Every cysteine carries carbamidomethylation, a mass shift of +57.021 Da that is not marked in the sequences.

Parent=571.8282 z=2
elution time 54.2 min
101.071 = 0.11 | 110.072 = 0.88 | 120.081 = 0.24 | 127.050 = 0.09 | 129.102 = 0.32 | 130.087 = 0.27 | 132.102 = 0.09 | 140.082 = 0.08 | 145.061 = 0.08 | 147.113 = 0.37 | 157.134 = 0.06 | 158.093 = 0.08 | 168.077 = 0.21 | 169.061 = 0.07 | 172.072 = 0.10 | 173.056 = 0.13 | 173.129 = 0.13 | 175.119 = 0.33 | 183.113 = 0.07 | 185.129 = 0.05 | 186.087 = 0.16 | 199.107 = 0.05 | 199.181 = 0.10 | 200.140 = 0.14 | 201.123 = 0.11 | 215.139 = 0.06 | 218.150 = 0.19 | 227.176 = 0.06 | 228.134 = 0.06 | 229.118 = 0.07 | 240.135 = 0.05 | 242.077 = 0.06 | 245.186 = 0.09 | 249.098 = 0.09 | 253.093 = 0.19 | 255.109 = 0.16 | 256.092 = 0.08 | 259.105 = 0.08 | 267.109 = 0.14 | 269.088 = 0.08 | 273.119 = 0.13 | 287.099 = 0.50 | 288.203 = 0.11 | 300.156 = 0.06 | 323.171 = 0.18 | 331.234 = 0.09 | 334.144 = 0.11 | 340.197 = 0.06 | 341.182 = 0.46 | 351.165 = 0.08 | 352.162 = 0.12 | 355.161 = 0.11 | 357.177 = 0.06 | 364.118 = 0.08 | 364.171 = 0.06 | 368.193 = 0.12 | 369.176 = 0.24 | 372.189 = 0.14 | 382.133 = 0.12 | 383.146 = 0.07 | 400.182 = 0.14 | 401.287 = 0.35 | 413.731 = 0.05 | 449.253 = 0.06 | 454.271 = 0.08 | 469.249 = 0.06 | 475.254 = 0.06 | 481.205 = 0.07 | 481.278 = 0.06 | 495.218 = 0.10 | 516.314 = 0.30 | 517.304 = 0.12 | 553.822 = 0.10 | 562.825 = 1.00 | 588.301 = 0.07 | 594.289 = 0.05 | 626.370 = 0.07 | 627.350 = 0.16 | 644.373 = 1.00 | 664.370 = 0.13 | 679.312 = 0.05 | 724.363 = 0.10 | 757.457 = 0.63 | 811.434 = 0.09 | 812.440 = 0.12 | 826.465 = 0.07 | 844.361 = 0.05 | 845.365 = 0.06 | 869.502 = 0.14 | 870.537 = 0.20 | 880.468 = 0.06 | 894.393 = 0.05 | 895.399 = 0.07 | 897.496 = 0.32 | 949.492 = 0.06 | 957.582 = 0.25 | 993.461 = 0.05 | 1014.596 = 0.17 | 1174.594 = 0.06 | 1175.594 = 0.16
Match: QGSLIQDLLR
P(correct): 99%
Could also be: none in contention
Modified residues: none; Calculated monoisotopic mass: 1141.6455 Da; Backbone bonds with an ion: 9 of 9; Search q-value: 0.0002; Protein match: NADPH-dependent aldose reductase GRE3 (GRE3, P38715); Location: 173-182; Organism: Saccharomyces cerevisiae; Neutral mass: 1141.642 Da; Order taken from the database: none
Fragment ions: 101.071 [a1] | 158.093 [a2] | 168.077 [b2-H2O] | 169.061 [b2-NH3] | 175.119 [y1] | 186.087 [b2] | 255.109 [b3-H2O] | 256.092 [b3-NH3] | 273.119 [b3] | 288.203 [y2] | 357.177 [int IQD] | 368.193 [b4-H2O] | 369.176 [b4-NH3] | 401.287 [y3] | 481.278 [b5-H2O] | 516.314 [y4] | 562.825 [p-H2O++] | 627.350 [b6] | 644.373 [y5] | 724.363 [b7-H2O] | 757.457 [y6] | 870.537 [y7] | 957.582 [y8] | 1014.596 [y9]

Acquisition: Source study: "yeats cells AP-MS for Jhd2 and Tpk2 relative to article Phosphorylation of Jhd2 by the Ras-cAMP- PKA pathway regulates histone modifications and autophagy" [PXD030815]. The sample was prepared from Saccharomyces cerevisiae. Sample conditions: material: affinity-purified protein complexes from cell lysate; medium: YPD rich medium; time: grown to OD600 1.0; extract: anti-FLAG or IgG bead affinity purification, on-bead trypsin digest. Peptides were generated by digestion with trypsin. Run on Q Exactive HF, fragmented with HCD.